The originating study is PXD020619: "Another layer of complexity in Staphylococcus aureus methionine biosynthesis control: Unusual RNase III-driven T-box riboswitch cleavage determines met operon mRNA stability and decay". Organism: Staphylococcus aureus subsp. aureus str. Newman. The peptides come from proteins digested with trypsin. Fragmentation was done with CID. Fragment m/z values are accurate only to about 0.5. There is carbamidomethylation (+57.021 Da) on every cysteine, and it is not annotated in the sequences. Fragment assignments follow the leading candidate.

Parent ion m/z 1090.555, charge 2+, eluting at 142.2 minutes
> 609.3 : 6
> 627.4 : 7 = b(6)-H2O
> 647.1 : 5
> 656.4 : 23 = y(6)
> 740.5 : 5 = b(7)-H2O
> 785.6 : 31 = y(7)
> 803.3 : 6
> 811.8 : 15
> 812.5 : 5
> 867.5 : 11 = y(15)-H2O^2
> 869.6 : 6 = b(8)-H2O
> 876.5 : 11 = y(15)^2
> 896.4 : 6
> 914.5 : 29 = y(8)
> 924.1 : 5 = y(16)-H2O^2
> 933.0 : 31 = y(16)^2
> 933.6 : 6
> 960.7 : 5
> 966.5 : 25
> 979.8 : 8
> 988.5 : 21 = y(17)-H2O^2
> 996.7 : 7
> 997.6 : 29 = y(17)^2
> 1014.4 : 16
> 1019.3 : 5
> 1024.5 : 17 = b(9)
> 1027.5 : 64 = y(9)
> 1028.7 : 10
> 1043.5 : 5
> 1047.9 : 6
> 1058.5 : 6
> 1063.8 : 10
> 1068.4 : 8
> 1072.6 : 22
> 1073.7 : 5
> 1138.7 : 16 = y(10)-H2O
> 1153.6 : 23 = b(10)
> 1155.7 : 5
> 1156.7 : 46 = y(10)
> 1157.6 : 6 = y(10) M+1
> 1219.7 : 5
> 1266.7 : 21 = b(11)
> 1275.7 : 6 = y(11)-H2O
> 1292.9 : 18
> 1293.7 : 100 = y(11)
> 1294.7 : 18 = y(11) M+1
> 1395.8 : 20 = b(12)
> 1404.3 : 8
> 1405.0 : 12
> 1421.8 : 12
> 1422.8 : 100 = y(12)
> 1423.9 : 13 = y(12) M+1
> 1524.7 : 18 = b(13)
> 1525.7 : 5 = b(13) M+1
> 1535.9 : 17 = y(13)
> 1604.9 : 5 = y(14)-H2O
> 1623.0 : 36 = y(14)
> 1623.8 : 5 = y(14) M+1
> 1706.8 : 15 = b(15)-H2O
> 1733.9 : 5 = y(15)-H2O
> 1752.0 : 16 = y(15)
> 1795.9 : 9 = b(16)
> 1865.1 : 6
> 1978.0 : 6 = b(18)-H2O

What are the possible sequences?
- SVEIESIEHELEESIASLR[+10.0083] (high, 99%)

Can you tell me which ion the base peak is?
At m/z 1293.7: y(11), corresponding to the last 11 residues (HELEESIASLR), charge 1+.

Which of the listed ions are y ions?
y6, y7, y8, y9, y10, y11, y12, y13, y14, y15, y16 and y17.

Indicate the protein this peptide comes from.
Peroxide-responsive repressor PerR (perR, Q9RQL3), residues 2 to 20.

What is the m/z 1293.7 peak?
m/z 1293.7 is due to y(11), that is, the last 11 residues (HELEESIASLR), charge 1+.